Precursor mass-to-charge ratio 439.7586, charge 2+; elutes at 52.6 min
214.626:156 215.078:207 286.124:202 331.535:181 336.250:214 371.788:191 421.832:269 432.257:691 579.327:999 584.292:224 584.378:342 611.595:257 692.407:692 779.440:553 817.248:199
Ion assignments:
ion	m/z
y3 +GK(lac)R	432.257
y4 +F	579.327
y5 +L	692.407
y6 +S	779.440
Best match: VSLFGK(lac)R
Confidence: very likely, 90%
Other possibilities: -
Monoisotopic mass: 877.5022 Da; Matched intensity: 55%; Backbone bonds with an ion: 4 of 6; Source protein: Kinetochore protein NDC80 homolog (NDC80, O14777); Species: Homo sapiens; Measured neutral mass: 877.503 Da; Order not shown by the fragments: G5-R7

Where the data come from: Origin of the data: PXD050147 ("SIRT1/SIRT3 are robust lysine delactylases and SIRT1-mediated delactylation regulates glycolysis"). Sampled organism(s): Homo sapiens. Sample conditions: strain: HepG2; material: cells; health: hepatoblastoma; genotype: wild type; extract: lysine lactylation peptide enrichment (pan anti-Kla). Proteolysis: trypsin. Acquisition: HCD on Q Exactive HF.